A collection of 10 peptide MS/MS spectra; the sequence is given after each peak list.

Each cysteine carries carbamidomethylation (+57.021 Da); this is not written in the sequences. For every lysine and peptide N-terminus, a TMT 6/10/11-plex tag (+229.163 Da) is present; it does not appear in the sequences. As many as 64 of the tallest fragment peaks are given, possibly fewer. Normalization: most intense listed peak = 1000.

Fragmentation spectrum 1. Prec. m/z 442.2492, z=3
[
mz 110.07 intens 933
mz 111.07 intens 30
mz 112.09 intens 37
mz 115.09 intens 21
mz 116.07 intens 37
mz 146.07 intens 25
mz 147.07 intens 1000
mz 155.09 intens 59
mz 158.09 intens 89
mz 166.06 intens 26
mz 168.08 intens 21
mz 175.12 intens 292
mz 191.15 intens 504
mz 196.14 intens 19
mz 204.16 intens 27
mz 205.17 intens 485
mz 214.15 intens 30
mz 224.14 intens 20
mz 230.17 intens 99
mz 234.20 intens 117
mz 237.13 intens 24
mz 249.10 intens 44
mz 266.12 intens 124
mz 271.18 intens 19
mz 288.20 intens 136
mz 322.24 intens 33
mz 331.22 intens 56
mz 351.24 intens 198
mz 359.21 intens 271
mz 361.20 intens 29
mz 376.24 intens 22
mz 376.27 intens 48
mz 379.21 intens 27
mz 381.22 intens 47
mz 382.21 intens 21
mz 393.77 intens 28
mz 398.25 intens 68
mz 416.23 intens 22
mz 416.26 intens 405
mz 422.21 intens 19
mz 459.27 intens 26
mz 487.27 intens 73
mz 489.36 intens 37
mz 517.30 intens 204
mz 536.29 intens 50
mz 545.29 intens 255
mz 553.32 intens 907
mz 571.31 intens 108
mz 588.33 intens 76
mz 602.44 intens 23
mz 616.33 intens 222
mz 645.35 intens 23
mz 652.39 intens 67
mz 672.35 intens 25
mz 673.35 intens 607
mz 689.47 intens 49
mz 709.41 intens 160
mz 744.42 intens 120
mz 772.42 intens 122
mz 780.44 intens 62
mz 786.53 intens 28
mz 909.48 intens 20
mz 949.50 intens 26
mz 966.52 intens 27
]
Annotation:
- y1 +R, 175.12
- y2 +I, 288.20
- y3 +Q, 416.26
- y4 +H, 553.32
- y5 +V, 652.39
- y6 +G, 709.41
- y7 +A, 780.44
- y8 +W, 966.52
- b1 +E, 359.21
- b2 +W, 545.29
- b3 +A, 616.33
- b4 +G, 673.35
- b5 +V, 772.42
- b6 +H, 909.48
- y1-17, 158.09
- y2-17, 271.18
- y3-18, 398.25
- y4-17, 536.29
- y8-17, 949.50
- a1, 331.22
- a2, 517.30
- a3, 588.33
- a4, 645.35
- a5, 744.42
- internal VH, 237.13
- internal HQ, 266.12
- internal HQI, 379.21
- internal GVHQ, 422.21
- Imm-H, 110.07
- Imm-R-17, 112.09
- tag ion, 230.17
- Imm-H iso1, 111.07
Suggested sequence: EWAGVHQIR
Conf.: very high
Monoisotopic mass: 1323.7251 Da
Intensity explained: 63%

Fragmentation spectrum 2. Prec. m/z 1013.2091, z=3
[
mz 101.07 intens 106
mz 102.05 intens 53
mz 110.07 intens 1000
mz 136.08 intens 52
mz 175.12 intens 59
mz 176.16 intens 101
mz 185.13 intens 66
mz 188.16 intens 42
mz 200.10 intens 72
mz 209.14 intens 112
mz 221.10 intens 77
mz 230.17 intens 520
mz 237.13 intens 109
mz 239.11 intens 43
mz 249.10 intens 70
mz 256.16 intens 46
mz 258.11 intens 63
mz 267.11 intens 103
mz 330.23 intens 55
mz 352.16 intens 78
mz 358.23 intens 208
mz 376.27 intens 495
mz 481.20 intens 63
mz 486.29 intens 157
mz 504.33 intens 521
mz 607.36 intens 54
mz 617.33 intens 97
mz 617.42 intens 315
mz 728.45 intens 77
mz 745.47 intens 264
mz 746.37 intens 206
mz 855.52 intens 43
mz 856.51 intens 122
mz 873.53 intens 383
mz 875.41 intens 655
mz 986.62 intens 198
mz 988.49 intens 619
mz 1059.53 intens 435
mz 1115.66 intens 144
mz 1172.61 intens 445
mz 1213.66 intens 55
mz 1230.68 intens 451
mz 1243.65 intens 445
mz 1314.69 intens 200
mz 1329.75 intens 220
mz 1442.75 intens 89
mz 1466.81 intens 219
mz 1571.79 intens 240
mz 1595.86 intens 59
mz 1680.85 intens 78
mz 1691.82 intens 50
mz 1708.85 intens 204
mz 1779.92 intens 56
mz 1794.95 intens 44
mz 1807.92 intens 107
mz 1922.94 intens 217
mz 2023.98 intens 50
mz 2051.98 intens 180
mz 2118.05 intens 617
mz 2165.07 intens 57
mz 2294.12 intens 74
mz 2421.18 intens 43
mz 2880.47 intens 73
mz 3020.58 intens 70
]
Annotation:
- y1 +K, 376.27
- y2 +Q, 504.33
- y3 +I, 617.42
- y4 +Q, 745.47
- y5 +Q, 873.53
- y6 +I, 986.62
- y7 +E, 1115.66
- y8 +D, 1230.68
- y9 +V, 1329.75
- y10 +H, 1466.81
- y11 +E, 1595.86
- y13 +AQ, 1794.95
- b1 +Q, 358.23
- b2 +Q, 486.29
- b3 +M, 617.33
- b4 +E, 746.37
- b5 +E, 875.41
- b6 +L, 988.49
- b7 +A, 1059.53
- b8 +L, 1172.61
- b9 +A, 1243.65
- b10 +A, 1314.69
- b11 +Q, 1442.75
- b12 +E, 1571.79
- b13 +H, 1708.85
- b14 +V, 1807.92
- b15 +D, 1922.94
- b16 +E, 2051.98
- b17 +I, 2165.07
- b19 +QQ, 2421.18
- y4-17, 728.45
- y5-17, 856.51
- y8-17, 1213.66
- b13-17, 1691.82
- a1, 330.23
- a13, 1680.85
- a14, 1779.92
- a16, 2023.98
- internal LA, 185.13
- internal AQ, 200.10
- internal HV-28, 209.14
- internal HV, 237.13
- internal EH-28, 239.11
- internal EH-18, 249.10
- internal ALA, 256.16
- internal QE, 258.11
- internal EH, 267.11
- internal HVD, 352.16
- internal EHVD, 481.20
- Imm-Q, 101.07
- Imm-E, 102.05
- Imm-H, 110.07
- tag ion, 230.17
Suggested sequence: QQMEELALAAQEHVDEIQQIQK
Conf.: very high
Monoisotopic mass: 3036.5956 Da
Intensity explained: 90%

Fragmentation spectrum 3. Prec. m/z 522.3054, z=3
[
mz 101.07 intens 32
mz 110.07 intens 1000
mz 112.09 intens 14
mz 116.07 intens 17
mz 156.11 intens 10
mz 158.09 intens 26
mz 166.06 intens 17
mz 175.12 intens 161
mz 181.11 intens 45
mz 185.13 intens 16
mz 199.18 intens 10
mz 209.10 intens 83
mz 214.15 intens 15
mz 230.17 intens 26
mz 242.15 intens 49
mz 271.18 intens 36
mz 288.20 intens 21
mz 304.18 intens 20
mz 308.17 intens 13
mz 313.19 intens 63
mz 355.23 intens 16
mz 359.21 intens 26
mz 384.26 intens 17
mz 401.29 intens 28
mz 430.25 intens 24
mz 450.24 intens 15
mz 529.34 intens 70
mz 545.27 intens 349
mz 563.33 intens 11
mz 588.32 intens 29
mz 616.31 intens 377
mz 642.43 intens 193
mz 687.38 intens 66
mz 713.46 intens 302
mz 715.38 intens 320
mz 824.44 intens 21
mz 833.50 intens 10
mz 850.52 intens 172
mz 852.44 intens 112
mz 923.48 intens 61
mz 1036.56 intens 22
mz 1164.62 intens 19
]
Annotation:
- y1 +R, 175.12
- y2 +L, 288.20
- y3 +I, 401.29
- y4 +Q, 529.34
- y5 +L, 642.43
- y6 +A, 713.46
- y7 +H, 850.52
- b1 +E, 359.21
- b2 +A, 430.25
- b3 +D, 545.27
- b4 +A, 616.31
- b5 +V, 715.38
- b6 +H, 852.44
- b7 +A, 923.48
- b8 +L, 1036.56
- b9 +Q, 1164.62
- y1-17, 158.09
- y2-17, 271.18
- y3-17, 384.26
- y7-17, 833.50
- b11-17^2, 687.38
- a4, 588.32
- a6, 824.44
- internal HA-28, 181.11
- internal AL, 185.13
- internal HA, 209.10
- internal LQ-28, 214.15
- internal LQ, 242.15
- internal AVH, 308.17
- internal ALQ, 313.19
- internal LQI, 355.23
- internal HALQ, 450.24
- Imm-Q, 101.07
- Imm-H, 110.07
- Imm-R-17, 112.09
- tag ion, 230.17
Suggested sequence: EADAVHALQILR
Conf.: very high
Monoisotopic mass: 1563.8936 Da
Intensity explained: 98%

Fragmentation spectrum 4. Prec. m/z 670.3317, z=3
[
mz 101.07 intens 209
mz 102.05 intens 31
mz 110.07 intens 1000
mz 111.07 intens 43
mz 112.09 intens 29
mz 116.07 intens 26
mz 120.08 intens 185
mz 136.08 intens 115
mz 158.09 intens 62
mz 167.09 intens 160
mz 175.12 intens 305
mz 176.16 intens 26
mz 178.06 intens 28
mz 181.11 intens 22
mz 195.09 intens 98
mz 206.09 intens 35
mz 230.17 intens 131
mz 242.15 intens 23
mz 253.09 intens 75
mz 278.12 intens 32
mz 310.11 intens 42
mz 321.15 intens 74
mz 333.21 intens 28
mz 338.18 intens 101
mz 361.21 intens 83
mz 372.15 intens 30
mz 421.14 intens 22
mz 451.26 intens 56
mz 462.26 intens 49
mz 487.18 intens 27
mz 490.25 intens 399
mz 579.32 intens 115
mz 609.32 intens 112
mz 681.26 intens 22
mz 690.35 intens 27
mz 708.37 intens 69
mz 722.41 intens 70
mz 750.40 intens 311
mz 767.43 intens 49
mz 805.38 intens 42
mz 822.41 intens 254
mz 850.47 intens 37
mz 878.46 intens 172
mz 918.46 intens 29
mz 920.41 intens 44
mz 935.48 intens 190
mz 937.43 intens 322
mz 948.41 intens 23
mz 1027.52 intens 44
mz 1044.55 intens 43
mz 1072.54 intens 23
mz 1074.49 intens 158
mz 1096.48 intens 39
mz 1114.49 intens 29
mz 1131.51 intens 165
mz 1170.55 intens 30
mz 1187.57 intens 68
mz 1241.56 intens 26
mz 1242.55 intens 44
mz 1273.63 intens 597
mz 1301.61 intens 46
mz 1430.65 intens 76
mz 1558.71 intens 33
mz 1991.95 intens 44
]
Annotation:
- y1 +R, 175.12
- y2 +Y, 338.18
- y3 +I, 451.26
- y4 +Q, 579.32
- y5 +E, 708.37
- y6 +N, 822.41
- y7 +D, 937.43
- y8 +H, 1074.49
- y9 +G, 1131.51
- b1 +M, 361.21
- b2 +E, 490.25
- b4 +FL, 750.40
- b5 +Q, 878.46
- b6 +G, 935.48
- b7 +H, 1072.54
- b8 +D, 1187.57
- b9 +N, 1301.61
- b10 +E, 1430.65
- b11 +Q, 1558.71
- y1-17, 158.09
- y2-17, 321.15
- y5-18, 690.35
- y6-17, 805.38
- y7-17, 920.41
- y9-17, 1114.49
- y10-18, 1241.56
- y10-17, 1242.55
- b6-17, 918.46
- b8-17, 1170.55
- a1, 333.21
- a2, 462.26
- a3, 609.32
- a4, 722.41
- a5, 850.47
- a7, 1044.55
- internal GH-28, 167.09
- internal GH, 195.09
- internal LQ, 242.15
- internal HD, 253.09
- internal GHD, 310.11
- internal NEQ, 372.15
- internal DNEQ, 487.18
- Imm-Q, 101.07
- Imm-E, 102.05
- Imm-H, 110.07
- Imm-R-17, 112.09
- Imm-F, 120.08
- Imm-Y, 136.08
- tag ion, 230.17
- Imm-H iso1, 111.07
Suggested sequence: MEFLQGHDNEQIYR
Conf.: very high
Monoisotopic mass: 2007.9676 Da
Intensity explained: 85%

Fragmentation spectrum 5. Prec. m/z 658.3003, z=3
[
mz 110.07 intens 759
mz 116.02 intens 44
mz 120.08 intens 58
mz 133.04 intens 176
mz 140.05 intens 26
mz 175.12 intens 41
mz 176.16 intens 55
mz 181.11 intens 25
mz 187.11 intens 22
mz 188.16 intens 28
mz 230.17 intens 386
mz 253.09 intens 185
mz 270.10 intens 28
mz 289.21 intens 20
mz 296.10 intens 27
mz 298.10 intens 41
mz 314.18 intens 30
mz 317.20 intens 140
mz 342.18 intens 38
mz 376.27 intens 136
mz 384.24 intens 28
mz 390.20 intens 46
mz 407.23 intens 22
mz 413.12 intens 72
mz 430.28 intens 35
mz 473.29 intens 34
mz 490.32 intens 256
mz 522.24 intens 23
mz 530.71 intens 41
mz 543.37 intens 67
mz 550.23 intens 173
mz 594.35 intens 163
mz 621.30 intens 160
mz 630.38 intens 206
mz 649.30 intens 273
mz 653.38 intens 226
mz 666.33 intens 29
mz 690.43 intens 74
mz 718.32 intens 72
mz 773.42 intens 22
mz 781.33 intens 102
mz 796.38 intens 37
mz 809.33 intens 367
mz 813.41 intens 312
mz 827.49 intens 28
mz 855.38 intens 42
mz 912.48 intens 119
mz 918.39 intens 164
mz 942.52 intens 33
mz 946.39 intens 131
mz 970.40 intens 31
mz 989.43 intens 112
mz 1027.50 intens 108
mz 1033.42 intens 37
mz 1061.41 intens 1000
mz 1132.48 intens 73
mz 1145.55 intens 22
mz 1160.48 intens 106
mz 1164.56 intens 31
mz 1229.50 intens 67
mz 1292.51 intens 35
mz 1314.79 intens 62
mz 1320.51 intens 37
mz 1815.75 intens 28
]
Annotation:
- y1 +K, 376.27
- y2 +N, 490.32
- y3 +Y, 653.38
- y4 +C, 813.41
- y5 +V, 912.48
- y6 +D, 1027.50
- y7 +H, 1164.56
- b1 +C, 390.20
- b2 +C, 550.23
- b3 +V, 649.30
- b4 +C, 809.33
- b5 +H, 946.39
- b6 +D, 1061.41
- b7 +V, 1160.48
- b8 +C, 1320.51
- y2-17, 473.29
- y4-17, 796.38
- a2, 522.24
- a3, 621.30
- a4, 781.33
- a5, 918.39
- a6, 1033.42
- a7, 1132.48
- a8, 1292.51
- internal HD, 253.09
- internal CH-28, 270.10
- internal CH, 298.10
- internal CHD, 413.12
- Imm-H, 110.07
- Imm-C(cam), 133.04
- tag ion, 230.17
Suggested sequence: CCVCHDVCYNK
Conf.: very high
Monoisotopic mass: 1971.8829 Da
Intensity explained: 76%

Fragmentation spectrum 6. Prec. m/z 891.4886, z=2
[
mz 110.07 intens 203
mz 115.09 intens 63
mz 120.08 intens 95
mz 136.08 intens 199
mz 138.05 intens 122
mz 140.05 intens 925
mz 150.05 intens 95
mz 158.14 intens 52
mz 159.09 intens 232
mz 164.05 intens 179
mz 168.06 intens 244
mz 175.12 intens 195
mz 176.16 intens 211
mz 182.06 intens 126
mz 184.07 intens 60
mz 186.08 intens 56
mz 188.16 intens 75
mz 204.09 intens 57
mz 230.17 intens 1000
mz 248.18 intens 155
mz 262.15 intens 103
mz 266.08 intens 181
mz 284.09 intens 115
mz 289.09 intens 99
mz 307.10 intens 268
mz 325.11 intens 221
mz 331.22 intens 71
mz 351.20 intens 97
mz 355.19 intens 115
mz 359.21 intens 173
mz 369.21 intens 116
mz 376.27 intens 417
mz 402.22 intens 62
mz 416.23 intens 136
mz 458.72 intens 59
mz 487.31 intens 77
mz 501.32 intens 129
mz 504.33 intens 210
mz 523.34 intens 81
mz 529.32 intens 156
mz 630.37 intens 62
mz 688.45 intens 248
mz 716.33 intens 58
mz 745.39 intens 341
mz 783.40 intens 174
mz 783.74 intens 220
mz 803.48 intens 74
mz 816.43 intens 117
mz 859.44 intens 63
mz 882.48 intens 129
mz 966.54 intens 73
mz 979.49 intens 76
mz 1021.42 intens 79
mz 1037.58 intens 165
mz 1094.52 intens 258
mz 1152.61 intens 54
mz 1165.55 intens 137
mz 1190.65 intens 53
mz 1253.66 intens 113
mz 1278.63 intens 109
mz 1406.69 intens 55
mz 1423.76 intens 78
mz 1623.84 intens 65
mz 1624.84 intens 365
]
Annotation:
- y1 +K, 376.27
- y2 +Q, 504.33
- y4 +AI, 688.45
- y5 +D, 803.48
- y6 +Y, 966.54
- y7 +A, 1037.58
- y8 +D, 1152.61
- y9 +T, 1253.66
- y11 +GI, 1423.76
- b1 +E, 359.21
- b2 +G, 416.23
- b3 +I, 529.32
- b4 +T, 630.37
- b5 +D, 745.39
- b6 +A, 816.43
- b7 +Y, 979.49
- b8 +D, 1094.52
- b9 +A, 1165.55
- b10 +I, 1278.63
- b11 +Q, 1406.69
- y2-17, 487.31
- a1, 331.22
- a3, 501.32
- precursor-18^2, 882.48
- Imm-Y, 136.08
- tag ion, 230.17
Suggested sequence: EGITDAYDAIQK
Conf.: very high
Monoisotopic mass: 1780.9613 Da
Intensity explained: 45%

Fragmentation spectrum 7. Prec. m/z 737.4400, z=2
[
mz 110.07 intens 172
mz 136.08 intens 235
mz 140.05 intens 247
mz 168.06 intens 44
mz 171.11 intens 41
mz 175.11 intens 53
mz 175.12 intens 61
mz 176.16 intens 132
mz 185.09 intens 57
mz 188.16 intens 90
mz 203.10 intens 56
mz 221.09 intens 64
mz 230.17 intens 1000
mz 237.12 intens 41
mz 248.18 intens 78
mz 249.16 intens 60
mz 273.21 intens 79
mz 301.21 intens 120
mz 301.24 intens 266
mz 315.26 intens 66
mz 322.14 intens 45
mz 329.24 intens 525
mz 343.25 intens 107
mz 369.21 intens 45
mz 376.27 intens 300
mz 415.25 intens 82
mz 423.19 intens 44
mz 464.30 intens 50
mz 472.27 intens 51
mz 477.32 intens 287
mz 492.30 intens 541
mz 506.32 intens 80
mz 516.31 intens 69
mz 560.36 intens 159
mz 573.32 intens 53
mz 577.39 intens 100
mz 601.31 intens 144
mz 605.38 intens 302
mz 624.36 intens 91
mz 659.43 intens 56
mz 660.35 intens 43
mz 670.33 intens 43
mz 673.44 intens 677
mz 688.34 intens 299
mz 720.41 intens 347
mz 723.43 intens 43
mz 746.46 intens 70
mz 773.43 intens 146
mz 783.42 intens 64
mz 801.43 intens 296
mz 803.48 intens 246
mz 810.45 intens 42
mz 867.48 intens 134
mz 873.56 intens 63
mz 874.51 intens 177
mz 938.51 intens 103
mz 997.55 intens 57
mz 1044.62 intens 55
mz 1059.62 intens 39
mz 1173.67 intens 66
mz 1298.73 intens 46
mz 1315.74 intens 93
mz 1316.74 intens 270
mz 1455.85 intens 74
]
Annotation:
- y1 +K, 376.27
- y2 +T, 477.32
- y4 +PV, 673.44
- y6 +SI, 873.56
- y8 +GE, 1059.62
- y9 +N, 1173.67
- b1 +A, 301.21
- b2 +N, 415.25
- b3 +G, 472.27
- b4 +E, 601.31
- b5 +S, 688.34
- b6 +I, 801.43
- b8 +PV, 997.55
- b5-18, 670.33
- b6-18, 783.42
- a1, 273.21
- a4, 573.32
- a5, 660.35
- a6, 773.43
- tag ion, 230.17
Suggested sequence: ANGESIPVTK
Conf.: very high
Monoisotopic mass: 1472.8604 Da
Intensity explained: 41%

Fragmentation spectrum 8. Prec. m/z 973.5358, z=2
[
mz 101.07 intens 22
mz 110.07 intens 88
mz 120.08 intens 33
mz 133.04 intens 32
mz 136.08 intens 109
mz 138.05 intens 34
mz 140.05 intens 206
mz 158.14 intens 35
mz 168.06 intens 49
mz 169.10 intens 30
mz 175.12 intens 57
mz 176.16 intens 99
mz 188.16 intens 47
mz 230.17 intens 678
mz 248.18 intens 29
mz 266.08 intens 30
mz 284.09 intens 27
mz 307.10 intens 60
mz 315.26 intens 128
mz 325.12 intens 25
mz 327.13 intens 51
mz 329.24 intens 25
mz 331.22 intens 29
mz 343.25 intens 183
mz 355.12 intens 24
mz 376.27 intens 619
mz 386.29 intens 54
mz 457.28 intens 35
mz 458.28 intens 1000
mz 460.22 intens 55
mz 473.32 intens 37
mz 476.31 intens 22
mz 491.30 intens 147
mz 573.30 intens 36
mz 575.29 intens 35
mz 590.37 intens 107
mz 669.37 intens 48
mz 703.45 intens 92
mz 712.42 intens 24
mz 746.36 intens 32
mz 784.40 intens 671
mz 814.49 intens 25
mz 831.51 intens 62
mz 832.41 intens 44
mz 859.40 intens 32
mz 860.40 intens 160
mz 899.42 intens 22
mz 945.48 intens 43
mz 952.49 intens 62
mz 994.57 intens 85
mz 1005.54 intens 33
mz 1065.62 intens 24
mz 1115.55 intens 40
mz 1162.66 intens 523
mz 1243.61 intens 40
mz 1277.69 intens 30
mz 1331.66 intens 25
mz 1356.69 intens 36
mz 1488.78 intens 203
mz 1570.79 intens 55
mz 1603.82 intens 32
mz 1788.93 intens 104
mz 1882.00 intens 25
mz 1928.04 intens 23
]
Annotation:
- y1 +K, 376.27
- y2 +D, 491.30
- y3 +V, 590.37
- y4 +L, 703.45
- y5 +Q, 831.51
- y6 +Y, 994.57
- y8 +PA, 1162.66
- y9 +D, 1277.69
- y11 +PN, 1488.78
- y12 +D, 1603.82
- b1 +L, 343.25
- b2 +D, 458.28
- b4 +PN, 669.37
- b5 +D, 784.40
- b7 +PA, 952.49
- b8 +Y, 1115.55
- b9 +Q, 1243.61
- b10 +L, 1356.69
- b12 +VD, 1570.79
- y5-17, 814.49
- a1, 315.26
- internal PA, 169.10
- internal DPN, 327.13
- internal PAYQ, 460.22
- internal PAYQL, 573.30
- Imm-Q, 101.07
- Imm-Y, 136.08
- tag ion, 230.17
Suggested sequence: LDPNDPAYQLVDK
Conf.: very high
Monoisotopic mass: 1945.0562 Da
Intensity explained: 75%

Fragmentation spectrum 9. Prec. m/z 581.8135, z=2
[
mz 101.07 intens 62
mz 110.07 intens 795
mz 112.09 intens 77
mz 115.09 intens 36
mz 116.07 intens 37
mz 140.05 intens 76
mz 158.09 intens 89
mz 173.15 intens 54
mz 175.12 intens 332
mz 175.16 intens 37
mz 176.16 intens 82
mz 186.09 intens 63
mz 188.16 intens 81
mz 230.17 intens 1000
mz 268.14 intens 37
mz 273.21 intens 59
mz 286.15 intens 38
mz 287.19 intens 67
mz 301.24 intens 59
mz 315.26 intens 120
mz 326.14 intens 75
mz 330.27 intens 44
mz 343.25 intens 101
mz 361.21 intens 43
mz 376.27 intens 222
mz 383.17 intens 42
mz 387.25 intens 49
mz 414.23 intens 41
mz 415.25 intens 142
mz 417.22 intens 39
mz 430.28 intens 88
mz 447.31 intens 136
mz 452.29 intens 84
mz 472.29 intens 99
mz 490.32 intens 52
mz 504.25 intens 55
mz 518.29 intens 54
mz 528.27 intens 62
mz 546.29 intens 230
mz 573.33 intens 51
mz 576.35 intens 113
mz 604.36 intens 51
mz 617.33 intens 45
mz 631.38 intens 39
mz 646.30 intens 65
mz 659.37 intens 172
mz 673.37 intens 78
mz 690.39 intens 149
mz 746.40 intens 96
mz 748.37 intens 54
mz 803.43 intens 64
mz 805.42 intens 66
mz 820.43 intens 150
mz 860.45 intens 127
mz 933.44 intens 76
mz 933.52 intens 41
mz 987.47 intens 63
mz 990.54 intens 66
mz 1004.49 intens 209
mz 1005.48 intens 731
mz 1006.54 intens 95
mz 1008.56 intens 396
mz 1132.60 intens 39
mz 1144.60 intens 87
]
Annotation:
- y1 +R, 175.12
- y4 +GGQ, 417.22
- y5 +S, 504.25
- y6 +L, 617.33
- y7 +M, 748.37
- b1 +G, 287.19
- b2 +Q, 415.25
- b3 +M, 546.29
- b4 +L, 659.37
- b5 +S, 746.40
- b6 +G, 803.43
- b7 +G, 860.45
- y1-17, 158.09
- y2-17, 286.15
- b3-18, 528.27
- a2, 387.25
- a3, 518.29
- a4, 631.38
- Imm-Q, 101.07
- Imm-R-17, 112.09
- tag ion, 230.17
Suggested sequence: GQMLSGGQR
Conf.: very high
Monoisotopic mass: 1161.6127 Da
Intensity explained: 36%

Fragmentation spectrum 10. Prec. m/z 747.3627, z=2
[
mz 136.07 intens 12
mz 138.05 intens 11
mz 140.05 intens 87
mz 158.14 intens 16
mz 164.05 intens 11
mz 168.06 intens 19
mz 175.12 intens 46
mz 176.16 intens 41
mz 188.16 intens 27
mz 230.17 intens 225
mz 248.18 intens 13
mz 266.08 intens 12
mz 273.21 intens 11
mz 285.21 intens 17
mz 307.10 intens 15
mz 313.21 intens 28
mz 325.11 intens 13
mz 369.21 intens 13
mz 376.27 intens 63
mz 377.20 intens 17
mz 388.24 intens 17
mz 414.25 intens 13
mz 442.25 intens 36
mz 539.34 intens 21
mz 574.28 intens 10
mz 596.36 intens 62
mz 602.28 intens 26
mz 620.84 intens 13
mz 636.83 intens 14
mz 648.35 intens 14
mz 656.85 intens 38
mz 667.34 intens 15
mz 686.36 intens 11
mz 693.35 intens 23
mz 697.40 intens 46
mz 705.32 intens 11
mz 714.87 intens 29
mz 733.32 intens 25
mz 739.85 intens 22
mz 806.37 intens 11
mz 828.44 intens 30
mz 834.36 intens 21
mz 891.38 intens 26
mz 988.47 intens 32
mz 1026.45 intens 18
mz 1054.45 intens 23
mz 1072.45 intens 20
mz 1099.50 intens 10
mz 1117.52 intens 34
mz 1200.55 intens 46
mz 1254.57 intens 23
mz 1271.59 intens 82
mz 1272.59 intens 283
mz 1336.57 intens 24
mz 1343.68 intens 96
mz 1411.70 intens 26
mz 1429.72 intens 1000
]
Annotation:
- y1 +K, 376.27
- y2 +Y, 539.34
- y3 +G, 596.36
- y4 +T, 697.40
- y5 +M, 828.44
- y6 +C, 988.47
- y7 +E, 1117.52
- b1 +M(ox), 377.20
- b2-64, 442.25
- b3-64, 602.28
- b4-64, 733.32
- b5-64, 834.36
- b6-64, 891.38
- b7-64, 1054.45
- Imm-Y, 136.07
- tag ion, 230.17
Suggested sequence: M(ox)ECMTGYK
Conf.: high
Monoisotopic mass: 1492.7130 Da
Intensity explained: 24%

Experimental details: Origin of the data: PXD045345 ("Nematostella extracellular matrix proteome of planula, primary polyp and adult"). The biological source of the sample is Nematostella vectensis. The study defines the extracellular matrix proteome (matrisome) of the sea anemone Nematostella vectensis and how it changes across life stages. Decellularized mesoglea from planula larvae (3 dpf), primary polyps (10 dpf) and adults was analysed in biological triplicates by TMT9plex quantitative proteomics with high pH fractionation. The digesting enzyme was trypsin. The peptides were measured on Q Exactive.